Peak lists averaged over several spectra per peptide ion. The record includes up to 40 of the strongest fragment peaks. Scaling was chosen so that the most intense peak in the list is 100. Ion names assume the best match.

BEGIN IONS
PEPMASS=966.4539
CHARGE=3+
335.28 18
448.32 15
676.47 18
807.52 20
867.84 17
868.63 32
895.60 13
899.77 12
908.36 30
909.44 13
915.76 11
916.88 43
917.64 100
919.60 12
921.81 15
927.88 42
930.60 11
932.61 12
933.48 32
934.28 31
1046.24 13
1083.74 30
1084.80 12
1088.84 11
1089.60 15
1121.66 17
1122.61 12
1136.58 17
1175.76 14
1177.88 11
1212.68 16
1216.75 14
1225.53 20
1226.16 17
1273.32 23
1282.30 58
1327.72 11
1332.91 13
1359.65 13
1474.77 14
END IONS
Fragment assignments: 335.28 y3, 448.32 y4, 676.47 y6, 807.52 y7, 1083.74 y9, 1212.68 y10, 1359.65 y11, 1474.77 y12, 1177.88 y20^2, 1136.58 b10, 908.36 b16^2, 1046.24 b18^2, 1282.30 b22^2, 1332.91 b23^2, 1216.75 b21-H2O^2, 1273.32 b22-H2O^2, 1084.80 y9+i
Leading candidate: MIADLEKDGYSSIDFEEFMEVITSK (prob. 0.99)
Monoisotopic mass: 2896.3398 Da
Intensity explained: 40%
Bonds covered: 11 of 24
Order not shown by the fragments: M1-L5, E6-Y10, S11-I13, E17-F18, E20-V21, S24-K25

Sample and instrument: The sample was sourced from Plasmodium falciparum. Spectra were acquired by CID fragmentation. MS2 resolution: low (0.5 m/z tolerance).